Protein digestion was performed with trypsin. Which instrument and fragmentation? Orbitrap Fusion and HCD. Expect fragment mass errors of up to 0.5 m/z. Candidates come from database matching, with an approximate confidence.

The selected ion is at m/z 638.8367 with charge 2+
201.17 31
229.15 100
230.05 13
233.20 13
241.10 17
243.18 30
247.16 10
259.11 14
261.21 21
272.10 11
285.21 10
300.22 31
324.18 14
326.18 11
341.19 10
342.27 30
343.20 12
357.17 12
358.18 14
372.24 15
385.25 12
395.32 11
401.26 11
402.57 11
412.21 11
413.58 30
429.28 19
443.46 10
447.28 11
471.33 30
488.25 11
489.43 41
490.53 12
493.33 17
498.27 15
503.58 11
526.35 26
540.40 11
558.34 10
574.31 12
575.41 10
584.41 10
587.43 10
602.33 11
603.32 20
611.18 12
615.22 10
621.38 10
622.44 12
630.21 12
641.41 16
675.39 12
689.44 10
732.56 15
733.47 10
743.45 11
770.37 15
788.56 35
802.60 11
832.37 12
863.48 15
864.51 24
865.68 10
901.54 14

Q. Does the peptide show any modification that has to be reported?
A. No modification to report.

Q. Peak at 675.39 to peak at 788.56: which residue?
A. Observed 113.17, residue mass 113.08, matched to leucine or isoleucine (L/I).

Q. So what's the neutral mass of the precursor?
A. 1275.659 Da, where the mass equals 2 times (m/z − 1.00728).

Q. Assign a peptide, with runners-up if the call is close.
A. EVLFLGELEEV, 0.99

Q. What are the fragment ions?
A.
  229.15 b2
  489.43 y4 or b4
  788.56 y7
  201.17 a2
  342.27 b3
  471.33 y4-H2O or b4-H2O
  901.54 b8
  675.39 y6
  630.21 parent-H2O²⁺
  247.16 y2

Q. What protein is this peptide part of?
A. Serine/threonine protein phosphatase 2A 57 kDa regulatory subunit B' alpha isoform (B'ALPHA, O04375), residues 347 to 357; the same sequence is also encoded elsewhere (other genes: 4).

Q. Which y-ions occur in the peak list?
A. y2, y6 and y7.